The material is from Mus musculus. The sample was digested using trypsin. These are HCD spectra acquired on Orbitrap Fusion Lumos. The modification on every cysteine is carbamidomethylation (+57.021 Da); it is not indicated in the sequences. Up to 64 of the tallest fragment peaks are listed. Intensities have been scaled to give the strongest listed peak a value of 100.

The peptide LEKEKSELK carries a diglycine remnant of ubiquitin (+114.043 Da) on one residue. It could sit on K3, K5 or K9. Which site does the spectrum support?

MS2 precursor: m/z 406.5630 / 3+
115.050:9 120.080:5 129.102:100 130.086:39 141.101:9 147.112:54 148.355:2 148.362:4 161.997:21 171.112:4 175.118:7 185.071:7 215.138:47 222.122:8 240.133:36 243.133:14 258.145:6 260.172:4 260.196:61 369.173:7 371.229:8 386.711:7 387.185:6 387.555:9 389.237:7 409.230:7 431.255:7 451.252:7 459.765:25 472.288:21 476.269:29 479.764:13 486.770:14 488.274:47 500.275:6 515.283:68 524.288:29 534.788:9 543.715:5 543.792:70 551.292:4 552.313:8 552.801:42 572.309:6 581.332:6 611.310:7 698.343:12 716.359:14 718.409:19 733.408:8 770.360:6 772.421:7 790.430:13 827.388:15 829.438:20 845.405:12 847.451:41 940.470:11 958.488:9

b4 at 500.275, y5 at 718.409 and y6 at 847.451 can be explained by K5 but not by K3. There is a fit between y1 at 147.112, y2 at 260.196 and y4 at 476.269 and K5, and none between y1 at 147.112, y2 at 260.196 and y4 at 476.269 and K9. Result: site K5, LEKEK(+114.04)SELK.

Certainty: confident, 99%
Ions assigned:
m/z 129.102: y1-H2O
m/z 543.792: y8-H2O(2+)
m/z 260.196: y2
m/z 147.112: y1
m/z 488.274: y7(2+)
m/z 215.138: a2
m/z 552.801: y8(2+)
m/z 847.451: y6
m/z 130.086: y1-NH3
m/z 240.133: EK-H2O internal
m/z 476.269: y4
m/z 829.438: b6
m/z 718.409: y5
m/z 243.133: b2
m/z 479.764: y7-NH3(2+)
m/z 940.470: b7-H2O
m/z 958.488: b7
m/z 371.229: b3
m/z 369.173: EKE-H2O internal
m/z 389.237: y3
m/z 500.275: b4
m/z 258.145: EK internal
m/z 387.185: EKE internal